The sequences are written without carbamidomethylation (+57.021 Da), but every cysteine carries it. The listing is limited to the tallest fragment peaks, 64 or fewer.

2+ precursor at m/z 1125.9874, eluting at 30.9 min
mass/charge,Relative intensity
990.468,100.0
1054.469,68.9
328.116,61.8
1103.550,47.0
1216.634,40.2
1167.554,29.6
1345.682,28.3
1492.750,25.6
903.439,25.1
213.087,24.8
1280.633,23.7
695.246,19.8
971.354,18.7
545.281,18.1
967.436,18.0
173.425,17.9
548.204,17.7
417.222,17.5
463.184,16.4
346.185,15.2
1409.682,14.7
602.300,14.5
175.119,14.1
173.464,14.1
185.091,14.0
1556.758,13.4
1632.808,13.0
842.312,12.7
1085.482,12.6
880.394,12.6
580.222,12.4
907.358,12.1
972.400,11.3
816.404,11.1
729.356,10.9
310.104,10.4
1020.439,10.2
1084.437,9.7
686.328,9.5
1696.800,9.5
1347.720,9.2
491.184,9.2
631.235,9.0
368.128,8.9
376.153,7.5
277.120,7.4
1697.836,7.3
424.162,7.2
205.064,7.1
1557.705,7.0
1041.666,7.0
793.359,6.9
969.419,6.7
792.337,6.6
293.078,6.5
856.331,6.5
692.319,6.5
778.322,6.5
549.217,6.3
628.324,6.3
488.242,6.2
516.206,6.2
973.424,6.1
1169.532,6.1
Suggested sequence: DPDYGM[Oxidation]FELISSSTM[Oxidation]GAAGNR
Est. probability: 95%
Formula: C93H143N25O36S2; Monoisotopic mass: 2249.9569 Da; Precursor error: +1.5 ppm; Matched intensity: 78%; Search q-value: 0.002; Protein: ABC transporter, substrate-binding protein, family 5 (oppA3, D5RBV3); Protein positions: 414-434; Taxon: Fusobacterium nucleatum; Neutral mass: 2249.960 Da; Residues whose order the peaks leave open: D1-P2, G16-A17, G19-N20
Assigned peaks:
mz,ion
175.12,y1+
346.19,y3+
417.22,y4+
545.28,y6+
692.32,y7+
793.36,y8+
880.39,y9+
967.44,y10+
1054.47,y11+
1167.55,y12+
1280.63,y13+
1409.68,y14+
1556.76,y15+
213.09,b2+
328.12,b3+
491.18,b4+
548.20,b5+
695.25,b6+
842.31,b7+
971.35,b8+
1084.44,b9+
628.32,y7-CH4SO+
816.40,y9-CH4SO+
903.44,y10-CH4SO+
990.47,y11-CH4SO+
1103.55,y12-CH4SO+
1216.63,y13-CH4SO+
1345.68,y14-CH4SO+
1492.75,y15-CH4SO+
1696.80,y17-CH4SO+
310.10,b3-H2O+
907.36,b8-CH4SO+
1020.44,b9-CH4SO+
185.09,a2+
463.18,a4+
205.06,int GM[Oxidation]
277.12,int FE
368.13,int YGM[Oxidation]
376.15,int PDY

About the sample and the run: Sample origin: Fusobacterium nucleatum subsp. nucleatum ATCC 23726. Recorded for this sample: strain: ATCC 23726. Proteins were digested with trypsin. Fragmentation was carried out by HCD, with Orbitrap Fusion as the instrument.